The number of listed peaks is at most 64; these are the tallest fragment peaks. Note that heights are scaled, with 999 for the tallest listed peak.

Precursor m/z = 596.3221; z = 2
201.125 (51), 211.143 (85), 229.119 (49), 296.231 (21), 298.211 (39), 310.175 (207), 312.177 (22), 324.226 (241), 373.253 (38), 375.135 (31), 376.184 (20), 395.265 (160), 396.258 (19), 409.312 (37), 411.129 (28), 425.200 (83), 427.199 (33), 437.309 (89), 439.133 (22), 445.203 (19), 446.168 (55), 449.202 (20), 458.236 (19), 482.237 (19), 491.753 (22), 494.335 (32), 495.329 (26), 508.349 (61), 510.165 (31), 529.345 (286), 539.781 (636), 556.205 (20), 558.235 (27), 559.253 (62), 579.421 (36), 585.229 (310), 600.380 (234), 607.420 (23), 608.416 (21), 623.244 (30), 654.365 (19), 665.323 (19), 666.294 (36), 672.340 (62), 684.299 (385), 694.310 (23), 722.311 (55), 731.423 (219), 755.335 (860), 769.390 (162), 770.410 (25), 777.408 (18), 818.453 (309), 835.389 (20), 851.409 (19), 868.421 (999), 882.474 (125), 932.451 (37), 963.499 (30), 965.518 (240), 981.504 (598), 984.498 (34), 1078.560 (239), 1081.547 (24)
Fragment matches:
  211.143 b2
  296.231 a3
  298.211 int. LLA
  310.175 y2
  324.226 b3
  375.135 int. VC(cam)D
  395.265 int. PLLA
  425.200 y3
  437.309 b4
  446.168 int. AVC(cam)D
  508.349 b5
  539.781 y9^2
  579.421 a6
  585.229 y4
  607.420 b6
  654.365 int. PLLAVC(cam)
  666.294 y5-H2O
  684.299 y5
  755.335 y6
  868.421 y7
  882.474 b8
  963.499 y8-H2O
  981.504 y8
  1078.560 y9
Peptide matches:
- LPLLAVC(cam)DYK (prob. 99%)
Modified residues: carbamidomethylation on C7; Formula: C55H90N12O15S; Bonds covered: 8 of 9; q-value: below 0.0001; Source protein: Plectin (PLEC, Q15149); Species: Homo sapiens; Order not fixed by the main ion series: Y9-K10
Probably co-isolated: EVFSMAGVVVR (2+), giving b2 229.119, y3 373.253, b3 376.184, y5 529.345, y6 600.380, b7 722.311, y7 731.423, y8 818.453, y9 965.518

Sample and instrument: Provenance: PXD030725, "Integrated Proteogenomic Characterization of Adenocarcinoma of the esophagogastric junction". The biological source of the sample is Homo sapiens. Conditions of this sample: material: esophagogastric junction tissue. Proteins were proteolysed with trypsin. The mass spectrometer used for acquisition was autoflex.